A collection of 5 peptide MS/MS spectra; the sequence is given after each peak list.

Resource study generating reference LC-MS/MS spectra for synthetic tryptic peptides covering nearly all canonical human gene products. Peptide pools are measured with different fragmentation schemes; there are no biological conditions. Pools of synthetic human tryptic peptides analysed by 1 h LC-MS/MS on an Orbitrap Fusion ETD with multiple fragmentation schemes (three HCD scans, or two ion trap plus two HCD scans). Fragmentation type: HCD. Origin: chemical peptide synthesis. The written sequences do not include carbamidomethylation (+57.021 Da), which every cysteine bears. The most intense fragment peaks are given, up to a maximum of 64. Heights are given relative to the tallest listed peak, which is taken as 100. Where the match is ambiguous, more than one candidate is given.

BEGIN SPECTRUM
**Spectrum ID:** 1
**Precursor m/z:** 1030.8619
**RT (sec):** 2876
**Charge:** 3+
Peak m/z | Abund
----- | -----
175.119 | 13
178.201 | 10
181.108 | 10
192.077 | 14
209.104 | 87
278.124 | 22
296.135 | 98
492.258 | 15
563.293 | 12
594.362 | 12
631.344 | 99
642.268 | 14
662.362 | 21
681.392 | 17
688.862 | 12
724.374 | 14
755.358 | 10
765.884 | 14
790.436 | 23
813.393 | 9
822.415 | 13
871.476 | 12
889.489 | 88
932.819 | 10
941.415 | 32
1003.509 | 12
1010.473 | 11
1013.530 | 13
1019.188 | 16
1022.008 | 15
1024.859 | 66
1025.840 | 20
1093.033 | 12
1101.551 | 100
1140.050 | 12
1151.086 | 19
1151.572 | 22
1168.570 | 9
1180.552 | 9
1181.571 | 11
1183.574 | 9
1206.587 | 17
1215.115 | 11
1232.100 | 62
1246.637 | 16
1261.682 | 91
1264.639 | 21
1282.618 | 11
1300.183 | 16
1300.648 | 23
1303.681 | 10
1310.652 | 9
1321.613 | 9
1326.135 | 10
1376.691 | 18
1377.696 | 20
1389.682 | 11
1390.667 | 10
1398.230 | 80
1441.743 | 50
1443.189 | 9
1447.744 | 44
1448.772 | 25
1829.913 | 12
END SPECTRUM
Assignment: AHSPVAVQVPGMQNNIADPEELFTKLER
Certainty: very likely
Next best: none
Explained peaks: 1101.551: y19 2+, 631.344: y10 2+, 296.135: b3, 1261.682: y10, 889.489: b9, 209.104: b2, 1398.230: y25 2+, 1024.859: p-H2O 3+, 1441.743: y26 2+, 1447.744: y12, 790.436: b8, 278.124: b3-H2O, 662.362: b7, 1264.639: y22 2+, 1377.696: y11 iso1, 1151.086: y20 2+, 1376.691: y11, 1206.587: y21-NH3 2+, 1300.183: y23 2+, 492.258: b5, 642.268: PGMQNN internal, 765.884: b15 2+, 724.374: y12 2+, 822.415: b16 2+, 175.119: y1, 871.476: b9-H2O, 1093.033: b21 2+, 688.862: y11 2+, 563.293: b6, 1829.913: b18, 594.362: PVAVQV internal, 1215.115: y21 2+, 181.108: a2

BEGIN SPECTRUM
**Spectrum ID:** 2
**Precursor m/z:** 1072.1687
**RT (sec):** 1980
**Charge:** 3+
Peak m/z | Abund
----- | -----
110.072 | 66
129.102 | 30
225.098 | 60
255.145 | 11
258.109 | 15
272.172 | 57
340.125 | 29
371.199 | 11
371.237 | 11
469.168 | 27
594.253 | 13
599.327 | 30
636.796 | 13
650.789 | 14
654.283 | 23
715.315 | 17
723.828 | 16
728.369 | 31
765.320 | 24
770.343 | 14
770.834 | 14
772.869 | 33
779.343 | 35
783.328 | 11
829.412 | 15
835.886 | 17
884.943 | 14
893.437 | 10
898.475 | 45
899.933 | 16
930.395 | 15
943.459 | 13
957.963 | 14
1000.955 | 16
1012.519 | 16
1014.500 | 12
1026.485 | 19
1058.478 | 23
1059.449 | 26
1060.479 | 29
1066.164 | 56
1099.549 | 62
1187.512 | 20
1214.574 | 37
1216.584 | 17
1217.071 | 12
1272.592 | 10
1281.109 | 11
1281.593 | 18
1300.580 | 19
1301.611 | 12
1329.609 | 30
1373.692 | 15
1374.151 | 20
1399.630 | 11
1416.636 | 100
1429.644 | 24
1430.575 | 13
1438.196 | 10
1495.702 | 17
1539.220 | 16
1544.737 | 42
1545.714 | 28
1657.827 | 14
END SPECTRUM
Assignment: HSDEGKEFEQIEQLKSDDSNGIENNVPR
Certainty: near certain
Next best: none
Explained peaks: 1416.636: y13, 110.072: Imm-H, 1099.549: y10, 225.098: b2, 272.172: y2, 1066.164: p-H2O 3+, 898.475: y8, 1544.737: y14, 1214.574: y11, 779.343: b13 2+, 772.869: y14 2+, 728.369: y6, 1329.609: y12, 599.327: y5, 340.125: b3, 469.168: b4, 1059.449: b9, 765.320: b7-H2O, 1058.478: b18 2+, 654.283: b6, 1300.580: b11, 1026.485: y27 3+, 835.886: b14 2+, 1495.702: y26 2+, 715.315: b12 2+, 1216.584: y21 2+, 1012.519: y9, 1000.955: b17 2+, 1539.220: y27 2+, 899.933: b15 2+, 930.395: b8, 829.412: y15 2+, 258.109: EQ internal, 957.963: y17 2+, 770.343: b13-H2O 2+, 650.789: b11 2+, 770.834: b13-NH3 2+, 1657.827: y15, 594.253: b10 2+, 943.459: b16 2+, 1014.500: y18 2+, 371.237: y3, 255.145: y2-NH3, 1281.109: y22 2+, 783.328: b7, 1438.196: y25 2+, 893.437: y16 2+, 1272.592: y22-NH3 2+

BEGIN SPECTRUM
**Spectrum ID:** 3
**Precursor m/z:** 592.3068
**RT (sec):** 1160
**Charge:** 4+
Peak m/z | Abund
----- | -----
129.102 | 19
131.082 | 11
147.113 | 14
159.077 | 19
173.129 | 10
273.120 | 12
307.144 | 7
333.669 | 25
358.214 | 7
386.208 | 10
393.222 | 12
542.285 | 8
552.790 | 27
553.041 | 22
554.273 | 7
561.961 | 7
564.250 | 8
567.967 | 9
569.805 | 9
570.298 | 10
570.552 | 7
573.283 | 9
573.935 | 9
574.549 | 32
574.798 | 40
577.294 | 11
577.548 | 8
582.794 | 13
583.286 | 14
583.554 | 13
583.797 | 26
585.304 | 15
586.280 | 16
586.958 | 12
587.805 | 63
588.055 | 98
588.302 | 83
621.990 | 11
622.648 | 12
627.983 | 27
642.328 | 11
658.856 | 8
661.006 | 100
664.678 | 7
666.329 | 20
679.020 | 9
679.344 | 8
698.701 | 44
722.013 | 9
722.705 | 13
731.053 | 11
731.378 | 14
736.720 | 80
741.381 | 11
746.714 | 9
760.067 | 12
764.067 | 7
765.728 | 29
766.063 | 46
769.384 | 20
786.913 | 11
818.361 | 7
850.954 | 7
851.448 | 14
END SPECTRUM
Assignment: ASNLVQHERIHTGEKPYVCK
Certainty: near certain
Next best: none
Explained peaks: 661.006: y16 3+, 588.055: p-NH3 4+, 588.302: p-NH3 4+ iso1, 736.720: y18 3+, 587.805: p-H2O 4+, 766.063: y19 3+ iso1, 698.701: y17 3+, 574.798: y19 4+ iso1, 574.549: y19 4+, 765.728: y19 3+, 552.790: y18 4+, 627.983: y15 3+, 333.669: y5 2+, 553.041: y18 4+ iso1, 666.329: y5, 129.102: y1-H2O, 159.077: b2, 585.304: y14 3+, 147.113: y1, 273.120: b3, 131.082: a2, 386.208: b4, 307.144: y2, 850.954: b15 2+

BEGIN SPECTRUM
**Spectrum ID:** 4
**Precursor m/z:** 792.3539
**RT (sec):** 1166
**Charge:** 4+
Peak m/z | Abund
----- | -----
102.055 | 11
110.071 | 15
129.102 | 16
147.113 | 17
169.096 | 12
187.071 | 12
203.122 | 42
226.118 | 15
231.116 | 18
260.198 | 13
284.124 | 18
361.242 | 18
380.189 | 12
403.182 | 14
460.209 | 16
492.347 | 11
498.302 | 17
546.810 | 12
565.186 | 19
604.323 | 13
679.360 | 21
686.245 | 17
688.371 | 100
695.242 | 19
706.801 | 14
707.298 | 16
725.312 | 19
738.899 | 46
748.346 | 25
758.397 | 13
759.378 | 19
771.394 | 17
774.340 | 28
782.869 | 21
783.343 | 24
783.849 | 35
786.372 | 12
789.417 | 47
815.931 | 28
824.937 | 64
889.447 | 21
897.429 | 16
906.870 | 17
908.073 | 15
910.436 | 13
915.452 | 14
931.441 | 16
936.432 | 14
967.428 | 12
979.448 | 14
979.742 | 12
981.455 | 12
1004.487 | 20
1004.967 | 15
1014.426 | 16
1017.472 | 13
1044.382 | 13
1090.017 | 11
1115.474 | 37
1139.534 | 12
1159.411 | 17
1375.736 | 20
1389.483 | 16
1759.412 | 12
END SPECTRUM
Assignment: VMNTHSDDSGDDDEATTPADKSELHHTLK
Certainty: very likely
Next best: none
Explained peaks: 688.371: y12 2+, 824.937: y15 2+, 789.417: y14 2+, 738.899: y13 2+, 203.122: a2, 815.931: y15-H2O 2+, 889.447: y16 2+, 679.360: y12-H2O 2+, 1004.487: y18 2+, 1375.736: y12, 695.242: b13 2+, 284.124: PAD internal, 231.116: b2, 361.242: y3, 1159.411: b11, 686.245: b13-H2O 2+, 147.113: y1, 498.302: y4, 1389.483: b13, 129.102: y1-H2O, 110.071: Imm-H, 979.448: y27 3+, 403.182: EATT internal, 260.198: y2, 604.323: y10 2+, 187.071: AD internal, 169.096: PA internal, 546.810: y9 2+, 380.189: ELH internal, 102.055: Imm-E

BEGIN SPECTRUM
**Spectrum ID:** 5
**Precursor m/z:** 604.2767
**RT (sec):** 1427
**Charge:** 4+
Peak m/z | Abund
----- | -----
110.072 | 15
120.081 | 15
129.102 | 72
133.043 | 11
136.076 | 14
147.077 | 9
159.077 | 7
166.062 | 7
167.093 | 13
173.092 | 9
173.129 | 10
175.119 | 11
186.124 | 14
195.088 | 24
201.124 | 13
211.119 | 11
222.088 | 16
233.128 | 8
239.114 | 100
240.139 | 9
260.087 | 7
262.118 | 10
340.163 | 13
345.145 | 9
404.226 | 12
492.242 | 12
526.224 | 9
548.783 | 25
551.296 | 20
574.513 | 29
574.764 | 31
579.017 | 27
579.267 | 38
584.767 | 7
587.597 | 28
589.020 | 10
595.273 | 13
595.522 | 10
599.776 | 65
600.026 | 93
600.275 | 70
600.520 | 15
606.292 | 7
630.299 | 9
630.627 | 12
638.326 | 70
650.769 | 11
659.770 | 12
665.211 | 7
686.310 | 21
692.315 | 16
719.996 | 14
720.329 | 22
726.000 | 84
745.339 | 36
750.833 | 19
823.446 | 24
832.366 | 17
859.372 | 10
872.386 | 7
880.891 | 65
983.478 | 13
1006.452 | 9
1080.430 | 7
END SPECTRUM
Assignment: THTGEKPYECDLCGKSFTQR
Certainty: near certain
Next best: none
Explained peaks: 239.114: b2, 600.026: p-NH3 4+, 726.000: y18 3+, 638.326: y5, 600.275: p-NH3 4+ iso1, 599.776: p-H2O 4+, 880.891: y14 2+, 579.267: y19 4+ iso1, 587.597: y14 3+, 579.017: y19 4+, 548.783: y9 2+, 823.446: y7, 686.310: y11 2+, 551.296: y4, 750.833: y12 2+, 832.366: y13 2+, 692.315: y17 3+, 120.081: Imm-F, 600.520: p-NH3 4+ iso2, 110.072: Imm-H, 186.124: GK internal, 136.076: Imm-Y, 983.478: y8, 340.163: b3, 404.226: y3, 659.770: b11 2+, 492.242: y8 2+, 211.119: a2, 650.769: b11-H2O 2+, 175.119: y1, 133.043: Imm-C(cam), 526.224: b5, 630.299: y15 3+, 606.292: y10 2+, 159.077: TG internal, 872.386: y14-NH3 2+